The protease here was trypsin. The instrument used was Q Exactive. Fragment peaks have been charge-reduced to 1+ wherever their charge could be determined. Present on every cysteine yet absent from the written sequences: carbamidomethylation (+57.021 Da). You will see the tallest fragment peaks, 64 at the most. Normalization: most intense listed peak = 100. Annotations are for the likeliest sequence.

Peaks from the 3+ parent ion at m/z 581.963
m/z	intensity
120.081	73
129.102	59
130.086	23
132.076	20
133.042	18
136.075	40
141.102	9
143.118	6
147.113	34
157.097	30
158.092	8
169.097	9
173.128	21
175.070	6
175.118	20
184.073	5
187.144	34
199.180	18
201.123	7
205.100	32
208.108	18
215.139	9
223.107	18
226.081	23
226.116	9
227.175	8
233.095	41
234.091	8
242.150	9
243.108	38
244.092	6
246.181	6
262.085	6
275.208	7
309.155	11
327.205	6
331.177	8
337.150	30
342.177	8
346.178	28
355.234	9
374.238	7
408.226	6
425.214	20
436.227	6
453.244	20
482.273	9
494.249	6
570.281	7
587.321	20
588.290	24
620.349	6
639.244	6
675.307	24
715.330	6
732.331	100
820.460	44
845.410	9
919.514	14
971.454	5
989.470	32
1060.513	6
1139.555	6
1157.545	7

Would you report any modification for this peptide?
None.

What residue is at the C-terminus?
Arginine, symbol R.

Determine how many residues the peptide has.
It contains 16 residues.

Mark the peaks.
175.118 → y1 +R
425.214 → y3 +SY
675.307 → y5 +SY
732.331 → y6 +G
845.410 → y7 +L
989.470 → y9 +GS
1060.513 → y10 +A
1157.545 → y11 +P
233.095 → b2 +TM
346.178 → b3 +L
587.321 → b5 +LQ
158.092 → y1-17
971.454 → y9-18
570.281 → y11-18^2
205.100 → a2
226.116 → internal PAG
355.234 → internal LLQ
136.075 → immonium Y

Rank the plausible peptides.
  TMLLQPAGSLGSYSYR (99%)

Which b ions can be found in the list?
b2, b3 and b5.

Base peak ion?
The identity of the m/z 732.331 peak is y6: the last 6 residues (GSYSYR), charge 1+.